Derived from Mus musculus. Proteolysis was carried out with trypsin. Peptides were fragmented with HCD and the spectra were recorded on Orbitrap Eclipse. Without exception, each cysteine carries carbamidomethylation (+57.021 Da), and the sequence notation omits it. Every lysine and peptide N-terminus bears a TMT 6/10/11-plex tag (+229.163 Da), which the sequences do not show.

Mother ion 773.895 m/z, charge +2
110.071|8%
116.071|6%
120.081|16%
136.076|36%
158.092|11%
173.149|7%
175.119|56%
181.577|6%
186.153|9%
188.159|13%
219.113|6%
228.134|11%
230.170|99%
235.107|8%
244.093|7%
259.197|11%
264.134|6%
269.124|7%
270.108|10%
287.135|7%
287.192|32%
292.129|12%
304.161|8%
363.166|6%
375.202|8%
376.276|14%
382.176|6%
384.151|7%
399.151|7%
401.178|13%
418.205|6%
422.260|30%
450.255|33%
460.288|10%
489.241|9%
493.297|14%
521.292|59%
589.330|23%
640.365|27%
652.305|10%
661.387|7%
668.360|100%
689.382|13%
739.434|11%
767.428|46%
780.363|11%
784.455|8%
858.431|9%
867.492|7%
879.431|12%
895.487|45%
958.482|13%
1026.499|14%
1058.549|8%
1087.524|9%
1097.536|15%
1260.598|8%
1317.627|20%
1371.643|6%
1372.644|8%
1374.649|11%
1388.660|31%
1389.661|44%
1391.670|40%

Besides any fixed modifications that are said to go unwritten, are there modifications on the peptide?
Modifications to report: none.

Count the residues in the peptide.
It has 11 residues.

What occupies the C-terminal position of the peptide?
The residue is arginine (R).

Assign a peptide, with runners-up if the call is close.
  GYAFVQYANER | 0.99

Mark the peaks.
m/z 175.119: y1
m/z 304.161: y2
m/z 418.205: y3
m/z 489.241: y4
m/z 652.305: y5
m/z 780.363: y6
m/z 879.431: y7
m/z 1026.499: y8
m/z 1097.536: y9
m/z 1260.598: y10
m/z 287.192: b1
m/z 450.255: b2
m/z 521.292: b3
m/z 668.360: b4
m/z 767.428: b5
m/z 895.487: b6
m/z 1058.549: b7
m/z 158.092: y1-NH3
m/z 287.135: y2-NH3
m/z 401.178: y3-NH3
m/z 382.176: y6-NH3²⁺
m/z 259.197: a1
m/z 422.260: a2
m/z 493.297: a3
m/z 640.365: a4
m/z 739.434: a5
m/z 867.492: a6
m/z 219.113: AF internal
m/z 228.134: VQ internal
m/z 235.107: YA internal
m/z 244.093: NE internal
m/z 264.134: QY-CO internal
m/z 292.129: QY internal
m/z 363.166: QYA internal
m/z 375.202: FVQ internal
m/z 120.081: immonium F
m/z 136.076: immonium Y
m/z 230.170: tag ion

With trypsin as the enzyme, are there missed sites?
Zero.